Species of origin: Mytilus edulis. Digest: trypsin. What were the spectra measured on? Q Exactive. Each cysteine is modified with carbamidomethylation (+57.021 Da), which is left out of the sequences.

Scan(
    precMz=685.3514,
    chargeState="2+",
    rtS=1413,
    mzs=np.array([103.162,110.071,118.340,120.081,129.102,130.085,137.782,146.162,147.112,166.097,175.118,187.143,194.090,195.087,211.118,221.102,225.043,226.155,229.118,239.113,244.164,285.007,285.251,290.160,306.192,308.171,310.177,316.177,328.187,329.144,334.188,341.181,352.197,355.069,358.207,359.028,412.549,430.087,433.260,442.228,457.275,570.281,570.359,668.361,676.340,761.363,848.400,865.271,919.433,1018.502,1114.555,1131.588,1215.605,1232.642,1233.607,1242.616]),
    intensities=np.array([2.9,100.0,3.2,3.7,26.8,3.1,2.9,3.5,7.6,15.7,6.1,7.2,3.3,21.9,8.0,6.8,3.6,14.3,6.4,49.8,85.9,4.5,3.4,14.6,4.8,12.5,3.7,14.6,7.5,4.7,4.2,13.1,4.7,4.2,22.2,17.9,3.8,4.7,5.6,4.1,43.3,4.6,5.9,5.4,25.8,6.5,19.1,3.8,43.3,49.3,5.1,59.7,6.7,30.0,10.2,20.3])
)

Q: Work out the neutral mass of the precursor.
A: Neutral mass: 1368.688 Da; formula: (m/z − 1.00728) × 2.

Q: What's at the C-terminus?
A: Arginine, written R.

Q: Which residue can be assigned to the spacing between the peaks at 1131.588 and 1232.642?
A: Spacing 101.054 -> threonine (T), residue mass 101.048.

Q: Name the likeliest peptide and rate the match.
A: HTIVASFNHSTR [0.99]

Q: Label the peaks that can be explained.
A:
110.071  H immonium
120.081  F immonium
175.118  y1
211.118  a2
221.102  b2-H2O
239.113  b2
334.188  b3-H2O
352.197  b3
433.260  b4-H2O
676.340  parent-H2O++
761.363  y6
848.400  y7
919.433  y8
1018.502  y9
1114.555  y10-NH3
1131.588  y10
1215.605  y11-NH3
1232.642  y11

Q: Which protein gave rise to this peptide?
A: EF-hand domain-containing protein (MEDL_33862, A0A8S3SQN2), residues 86 to 97; the same sequence is also encoded elsewhere (other genes: 2).

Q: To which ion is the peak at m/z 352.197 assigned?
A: The ion b3 gives the peak at m/z 352.197; it corresponds to the first 3 residues (HTI), charge 1+.

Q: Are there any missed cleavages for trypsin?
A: Missed sites: 0.

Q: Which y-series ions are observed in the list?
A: y1, y6, y7, y8, y9, y10 and y11.